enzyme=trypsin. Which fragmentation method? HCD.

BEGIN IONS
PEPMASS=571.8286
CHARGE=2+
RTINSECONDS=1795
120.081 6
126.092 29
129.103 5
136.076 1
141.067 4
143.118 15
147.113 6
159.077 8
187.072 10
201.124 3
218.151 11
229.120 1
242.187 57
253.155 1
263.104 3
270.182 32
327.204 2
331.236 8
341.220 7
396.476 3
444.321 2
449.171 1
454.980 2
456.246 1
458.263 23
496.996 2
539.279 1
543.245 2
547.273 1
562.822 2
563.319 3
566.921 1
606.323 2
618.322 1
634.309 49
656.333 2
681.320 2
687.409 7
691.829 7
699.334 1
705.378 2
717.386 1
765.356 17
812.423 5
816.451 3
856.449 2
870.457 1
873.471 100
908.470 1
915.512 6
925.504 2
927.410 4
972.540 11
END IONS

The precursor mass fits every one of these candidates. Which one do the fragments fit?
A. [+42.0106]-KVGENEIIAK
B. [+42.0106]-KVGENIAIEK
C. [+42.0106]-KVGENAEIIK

A

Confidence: very high
Annotated peaks: 147.113 y(1), 218.151 y(2), 331.236 y(3), 444.321 y(4), 687.409 y(6), 816.451 y(7), 873.471 y(8), 972.540 y(9), 270.182 b(2), 327.204 b(3), 456.246 b(4), 699.334 b(6), 812.423 b(7), 925.504 b(8), 129.103 y(1)-H2O, 201.124 y(2)-NH3, 856.449 y(8)-NH3, 253.155 b(2)-NH3, 681.320 b(6)-H2O, 908.470 b(8)-NH3, 143.118 a(1), 242.187 a(2), 562.822 prec-H2O²⁺, 563.319 prec-NH3²⁺, 159.077 int GE-CO, 187.072 int GE